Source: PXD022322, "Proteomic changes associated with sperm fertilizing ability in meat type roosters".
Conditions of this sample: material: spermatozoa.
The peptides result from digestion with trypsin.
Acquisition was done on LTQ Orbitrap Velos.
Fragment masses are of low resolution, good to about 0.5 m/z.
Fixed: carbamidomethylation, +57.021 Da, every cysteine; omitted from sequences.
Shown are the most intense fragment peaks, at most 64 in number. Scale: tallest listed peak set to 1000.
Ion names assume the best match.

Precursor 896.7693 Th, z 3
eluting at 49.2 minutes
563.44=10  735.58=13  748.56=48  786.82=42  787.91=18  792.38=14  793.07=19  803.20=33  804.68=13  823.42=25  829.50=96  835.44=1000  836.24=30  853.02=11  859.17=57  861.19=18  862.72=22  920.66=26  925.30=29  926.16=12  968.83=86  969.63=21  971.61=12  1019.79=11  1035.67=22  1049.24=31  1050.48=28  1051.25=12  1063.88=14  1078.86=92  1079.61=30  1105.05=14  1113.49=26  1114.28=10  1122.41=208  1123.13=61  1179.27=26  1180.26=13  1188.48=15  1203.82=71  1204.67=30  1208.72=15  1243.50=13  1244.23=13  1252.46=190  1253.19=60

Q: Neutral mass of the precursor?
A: The neutral mass is 2687.286 Da, from (m/z − 1.00728) × 3.

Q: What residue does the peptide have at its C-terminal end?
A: Lysine, symbol K.

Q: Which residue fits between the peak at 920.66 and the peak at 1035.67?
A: The distance between the peaks is 115.01, which fits the residue mass of aspartate (D), 115.03.

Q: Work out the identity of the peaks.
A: 823.42: b8-NH3; 835.44: y23+++; 920.66: y9; 925.30: y17++; 968.83: y18++ or b18-H2O++; 1035.67: y10; 1078.86: y20++; 1122.41: y21++; 1203.82: y22++; 1252.46: y23++ or b12

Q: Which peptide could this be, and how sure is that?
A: NAPYSGYSGAFHCLKDGKGDVAFVK
Reliability: 99%
Not ruled out: none

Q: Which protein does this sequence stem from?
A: Ovotransferrin (P02789), residues 204 to 228 (shared; other genes: 2).

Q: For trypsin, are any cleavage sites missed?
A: 2, C-terminal to K15 and K18.